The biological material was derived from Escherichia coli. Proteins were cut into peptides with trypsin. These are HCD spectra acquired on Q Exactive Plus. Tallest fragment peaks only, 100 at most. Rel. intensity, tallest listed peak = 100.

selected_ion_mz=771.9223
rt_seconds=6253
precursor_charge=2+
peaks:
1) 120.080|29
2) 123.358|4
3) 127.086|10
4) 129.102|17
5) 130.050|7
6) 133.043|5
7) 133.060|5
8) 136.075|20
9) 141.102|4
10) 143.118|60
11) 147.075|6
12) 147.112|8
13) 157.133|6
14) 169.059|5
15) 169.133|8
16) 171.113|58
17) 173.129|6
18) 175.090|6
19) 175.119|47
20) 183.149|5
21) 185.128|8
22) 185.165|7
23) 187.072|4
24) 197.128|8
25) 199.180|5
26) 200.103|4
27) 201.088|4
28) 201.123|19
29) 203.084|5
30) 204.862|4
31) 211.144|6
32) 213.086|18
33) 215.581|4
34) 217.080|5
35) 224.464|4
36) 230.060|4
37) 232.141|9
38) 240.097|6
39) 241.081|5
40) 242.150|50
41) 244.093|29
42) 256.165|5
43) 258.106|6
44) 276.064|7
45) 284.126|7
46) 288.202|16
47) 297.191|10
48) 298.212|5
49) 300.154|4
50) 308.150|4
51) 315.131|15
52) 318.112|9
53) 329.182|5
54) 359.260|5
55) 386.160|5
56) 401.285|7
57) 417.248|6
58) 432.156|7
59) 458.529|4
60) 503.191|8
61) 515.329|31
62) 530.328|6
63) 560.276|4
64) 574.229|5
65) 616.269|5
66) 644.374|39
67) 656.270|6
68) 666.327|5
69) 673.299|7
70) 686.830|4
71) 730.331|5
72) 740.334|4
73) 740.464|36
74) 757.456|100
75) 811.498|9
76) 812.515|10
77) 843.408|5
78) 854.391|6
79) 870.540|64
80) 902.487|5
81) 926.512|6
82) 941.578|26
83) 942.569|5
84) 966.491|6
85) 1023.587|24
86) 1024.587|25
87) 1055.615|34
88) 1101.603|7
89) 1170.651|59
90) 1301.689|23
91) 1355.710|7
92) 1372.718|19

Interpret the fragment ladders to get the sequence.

The precursor ion at m/z 771.9223 carries charge 2+, so its neutral mass is 1541.830 Da.

In the y series, reading runs from the C-terminus and begins at water plus a proton (19.018):
y1 175.119: +156.101 = R
y2 288.202: +113.083 = L/I
y3 401.285: +113.083 = L/I
y4 515.329: +114.044 = N
y5 644.374: +129.045 = E
y6 757.456: +113.082 = L/I
y7 870.540: +113.084 = L/I
y8 941.578: +71.038 = A
y9 1055.615: +114.037 = N
y10 1170.651: +115.036 = D
y11 1301.689: +131.038 = M
y12 1372.718: +71.029 = A
What is left from the last y ion to MH+: 170.12 = a gap, perhaps A + V, or G + L/I

With a proton (1.007) as the starting point, the b ladder from the N-terminus reads:
b2 171.113: +170.106 = a gap, perhaps A + V, or G + L/I
b3 242.150: +71.037 = A
b ion 673.299: +431.149 = a gap of unknown composition

That gives [gap 170.106]AMDNALLENLLR; these steps do not settle the rest. Any L could be I.

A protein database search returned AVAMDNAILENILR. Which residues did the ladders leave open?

170.106 = AV (calculated 170.106)
Total: 1541.824 Da calculated, 1541.830 Da from the precursor.

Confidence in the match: near certain
Peak annotations: 143.118 = a2+, 157.133 = internal-AI-CO, 171.113 = b2+, 175.090 = internal-AM-CO, 175.119 = y1+, 185.128 = internal-AI, 203.084 = internal-AM, 242.150 = b3+, 244.093 = internal-EN, 288.202 = y2+, 298.212 = internal-AIL, 318.112 = internal-AMD, 401.285 = y3+, 432.156 = internal-AMDN, 515.329 = y4+, 644.374 = y5+, 656.270 = b7-NH3+, 673.299 = b7+, 757.456 = y6+, 870.540 = y7+, 941.578 = y8+, 1055.615 = y9+, 1170.651 = y10+, 1301.689 = y11+, 1355.710 = y12-NH3+, 1372.718 = y12+